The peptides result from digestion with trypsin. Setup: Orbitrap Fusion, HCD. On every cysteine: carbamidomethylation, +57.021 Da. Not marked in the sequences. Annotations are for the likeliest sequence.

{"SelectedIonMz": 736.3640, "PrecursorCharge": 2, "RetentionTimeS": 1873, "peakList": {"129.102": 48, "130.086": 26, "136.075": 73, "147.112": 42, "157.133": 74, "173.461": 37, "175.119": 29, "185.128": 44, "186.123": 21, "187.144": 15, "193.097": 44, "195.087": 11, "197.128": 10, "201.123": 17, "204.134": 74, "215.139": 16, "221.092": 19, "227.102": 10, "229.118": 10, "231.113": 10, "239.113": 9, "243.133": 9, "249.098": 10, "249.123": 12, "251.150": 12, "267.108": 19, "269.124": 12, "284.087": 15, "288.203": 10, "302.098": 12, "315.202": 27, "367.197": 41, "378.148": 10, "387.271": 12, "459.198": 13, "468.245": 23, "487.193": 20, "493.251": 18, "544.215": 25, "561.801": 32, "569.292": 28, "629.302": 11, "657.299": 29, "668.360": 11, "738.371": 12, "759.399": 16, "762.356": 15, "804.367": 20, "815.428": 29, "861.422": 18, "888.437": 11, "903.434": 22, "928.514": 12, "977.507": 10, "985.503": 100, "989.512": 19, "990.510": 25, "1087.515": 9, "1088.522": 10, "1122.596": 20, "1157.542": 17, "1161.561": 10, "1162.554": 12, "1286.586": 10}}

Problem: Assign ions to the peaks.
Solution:
147.112: y1 +K
204.134: y2 +G
367.197: y3 +Y
468.245: y4 +T
569.292: y5 +T
668.360: y6 +V
815.428: y7 +F
928.514: y8 +I
1122.596: y10 +HG
561.801: y10 2+
221.092: b2 +GY
487.193: b4 +EH
544.215: b5 +G
657.299: b6 +I
804.367: b7 +F
903.434: b8 +V
129.102: y1-H2O
130.086: y1-NH3
186.123: y2-H2O
1087.515: b10-H2O
193.097: a2
459.198: a4
629.302: a6
195.087: internal HG
201.123: internal VT
239.113: internal EH-CO
249.098: internal EH-H2O
267.108: internal EH
136.075: immonium Y
1088.522: b10-H2O isotope

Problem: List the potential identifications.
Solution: GYEHGIFVTTYGK
Reliability: almost certain